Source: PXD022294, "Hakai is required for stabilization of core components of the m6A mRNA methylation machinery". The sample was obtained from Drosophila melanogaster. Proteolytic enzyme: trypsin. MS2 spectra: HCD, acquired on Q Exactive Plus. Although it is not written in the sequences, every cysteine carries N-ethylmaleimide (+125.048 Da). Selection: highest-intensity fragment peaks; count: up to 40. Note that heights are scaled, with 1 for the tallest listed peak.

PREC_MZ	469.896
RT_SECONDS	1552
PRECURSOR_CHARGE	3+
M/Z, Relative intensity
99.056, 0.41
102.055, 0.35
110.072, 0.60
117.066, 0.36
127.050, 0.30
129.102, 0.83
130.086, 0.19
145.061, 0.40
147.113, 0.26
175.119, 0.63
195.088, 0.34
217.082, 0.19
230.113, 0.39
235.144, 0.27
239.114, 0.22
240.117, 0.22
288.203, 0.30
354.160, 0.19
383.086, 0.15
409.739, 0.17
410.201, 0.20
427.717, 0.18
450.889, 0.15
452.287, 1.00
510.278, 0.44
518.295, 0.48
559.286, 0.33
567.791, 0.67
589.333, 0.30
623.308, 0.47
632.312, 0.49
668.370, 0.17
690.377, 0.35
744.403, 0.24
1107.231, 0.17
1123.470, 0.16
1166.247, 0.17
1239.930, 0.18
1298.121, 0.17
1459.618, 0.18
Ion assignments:
- 102.055: imm E
- 117.066: a2
- 127.050: b2-H2O
- 145.061: b2
- 175.119: y1
- 217.082: internal SE
- 288.203: y2
- 409.739: y7^2
- 450.889: y12^3
- 510.278: y9^2
- 518.295: y4
- 567.791: y10^2
- 589.333: y5
- 623.308: y11-H2O^2
- 632.312: y11^2
- 690.377: y6
Best match: GSEDSNKTATEIR, probability 0.99
Mods: none
Monoisotopic mass: 1406.6638 Da
Share of listed intensity explained: 46%
Cleavages seen: 10 of 12
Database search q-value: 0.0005
Protein: LP21121p (dmCG15098, Q4QQB9)
Position in protein: 49-61